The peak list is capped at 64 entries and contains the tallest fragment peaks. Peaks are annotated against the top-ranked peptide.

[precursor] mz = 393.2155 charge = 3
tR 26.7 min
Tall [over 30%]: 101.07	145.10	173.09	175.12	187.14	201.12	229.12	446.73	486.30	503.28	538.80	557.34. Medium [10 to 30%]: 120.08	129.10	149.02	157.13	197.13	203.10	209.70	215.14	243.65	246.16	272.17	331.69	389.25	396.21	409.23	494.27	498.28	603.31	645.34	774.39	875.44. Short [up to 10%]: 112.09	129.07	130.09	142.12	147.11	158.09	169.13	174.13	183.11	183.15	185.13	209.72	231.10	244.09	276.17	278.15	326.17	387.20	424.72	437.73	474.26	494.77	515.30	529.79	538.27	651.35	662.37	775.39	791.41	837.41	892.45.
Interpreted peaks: 175.12: y1, 272.17: y2, 515.30: y4, 662.37: y5, 331.69: y5^2, 791.41: y6, 396.21: y6^2, 446.73: y7^2, 503.28: y8^2, 538.80: y9^2, 173.09: b2, 158.09: y1-NH3, 498.28: y4-NH3, 645.34: y5-NH3, 774.39: y6-NH3, 387.20: y6-H2O^2, 875.44: y7-NH3, 437.73: y7-H2O^2, 494.27: y8-H2O^2, 494.77: y8-NH3^2, 529.79: y9-H2O^2, 145.10: a2, 157.13: int(AL-CO), 185.13: int(AL), 187.14: int(LT-CO), 197.13: int(LT-H2O), 203.10: int(TE-CO), 215.14: int(LT), 231.10: int(TE), 112.09: immonium R-NH3, 120.08: immonium F
Assignment: TALTEFSRPR 99%
Mods: none
Formula: C51H84N16O16
Monoisotopic mass: 1176.6251 Da
Precursor mass error: -0.4 ppm
Share of listed intensity explained: 57%
Bond coverage: 8 of 9
Residues the ladder does not order: S7-R8

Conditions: Proteolysis was carried out with trypsin. Data acquired on Q Exactive HF.